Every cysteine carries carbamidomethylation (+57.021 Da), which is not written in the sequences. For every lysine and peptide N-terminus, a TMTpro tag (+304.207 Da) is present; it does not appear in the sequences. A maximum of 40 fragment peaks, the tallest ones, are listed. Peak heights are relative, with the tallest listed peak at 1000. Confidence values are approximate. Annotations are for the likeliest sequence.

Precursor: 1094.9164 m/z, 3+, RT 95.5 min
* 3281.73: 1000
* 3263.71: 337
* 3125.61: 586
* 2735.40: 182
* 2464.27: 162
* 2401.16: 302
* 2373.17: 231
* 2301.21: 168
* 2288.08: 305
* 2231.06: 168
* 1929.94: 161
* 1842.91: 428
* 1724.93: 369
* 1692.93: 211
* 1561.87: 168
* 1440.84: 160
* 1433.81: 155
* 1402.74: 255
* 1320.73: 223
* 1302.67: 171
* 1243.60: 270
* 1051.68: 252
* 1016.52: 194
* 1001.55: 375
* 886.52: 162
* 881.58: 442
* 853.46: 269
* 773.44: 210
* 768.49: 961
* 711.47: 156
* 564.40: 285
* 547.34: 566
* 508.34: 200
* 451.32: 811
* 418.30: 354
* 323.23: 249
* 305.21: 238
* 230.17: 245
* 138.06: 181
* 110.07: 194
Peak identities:
- 768.49: y4+
- 451.32: y1+
- 547.34: b2+
- 881.58: y5+
- 1842.91: b15+
- 1001.55: b6+
- 418.30: b1+
- 564.40: y2+
- 1402.74: b11+
- 1051.68: y7+
- 305.21: intact tag
- 1692.93: y13+
- 773.44: b4+
- 110.07: immonium H
- 886.52: b5+
- 1929.94: b16+
- 1440.84: y11+
- 711.47: y3+
First choice: IEPELDGSSAVTSHDSSTNGLIGFIK
Match probability: 0.99
PTMs: only the fixed ones
Molecular formula: C131[13C]14H234N32[15N]4O49
Precursor error: -0.1 ppm
Explained intensity: 50%
Bond coverage: 15 of 25
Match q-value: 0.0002
Protein match: Glucose-6-phosphate isomerase (Gpi, Q6P6V0)

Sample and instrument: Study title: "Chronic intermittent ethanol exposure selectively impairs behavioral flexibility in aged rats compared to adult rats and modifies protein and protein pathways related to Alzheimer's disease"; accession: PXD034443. organism=Rattus norvegicus. The sample: material: hippocampus; time: young adult (8 weeks old at start); tmt mix: ethanol gavage and water gavage rats; fraction: 1. The sample was digested using trypsin. Tandem mass spectra were obtained on Q Exactive HF.